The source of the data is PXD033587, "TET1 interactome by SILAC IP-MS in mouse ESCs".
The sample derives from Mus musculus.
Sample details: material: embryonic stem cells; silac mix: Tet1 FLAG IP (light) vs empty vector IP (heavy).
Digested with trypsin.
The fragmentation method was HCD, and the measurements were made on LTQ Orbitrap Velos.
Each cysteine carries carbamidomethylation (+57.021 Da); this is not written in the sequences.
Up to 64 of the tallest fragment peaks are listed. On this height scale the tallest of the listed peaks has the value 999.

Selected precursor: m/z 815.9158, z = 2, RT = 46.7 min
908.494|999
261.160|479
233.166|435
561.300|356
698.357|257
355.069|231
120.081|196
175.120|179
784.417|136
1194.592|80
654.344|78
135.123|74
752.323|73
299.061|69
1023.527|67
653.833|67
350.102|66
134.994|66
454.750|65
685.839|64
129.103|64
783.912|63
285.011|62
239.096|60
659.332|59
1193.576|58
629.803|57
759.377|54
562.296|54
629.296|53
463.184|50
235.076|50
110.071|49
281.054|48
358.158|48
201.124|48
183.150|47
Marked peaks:
- 175.120: y1 +R
- 561.300: y5
- 698.357: y6 +H
- 908.494: y8 +PI
- 454.750: y8++
- 1023.527: y9 +D
- 629.296: y11++ +SM(+15.99)
- 685.839: y12++ +L
- 759.377: y13++ +F
- 261.160: b2 +LF
- 233.166: a2
- 783.912: precursor-CH4SO++
- 201.124: int(LS)
- 235.076: int(SM(+15.99))
- 350.102: int(SM(+15.99)D)
- 463.184: int(LSM(+15.99)D)
- 110.071: immonium H
- 120.081: immonium F
- 629.803: y11++ isotope
Best match: LFLSM(+15.99)DPIHGEISR
How sure: very high
Modified residues: oxidation on M5; Chemical formula: C72H115N19O22S; Calculated monoisotopic mass: 1629.8185 Da; Share of listed intensity explained: 72%; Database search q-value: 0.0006; From protein: Midasin (Mdn1, A2ANY6); Measured neutral mass: 1629.817 Da; Order taken from the database: S4-M5, P7-I8, G10-S13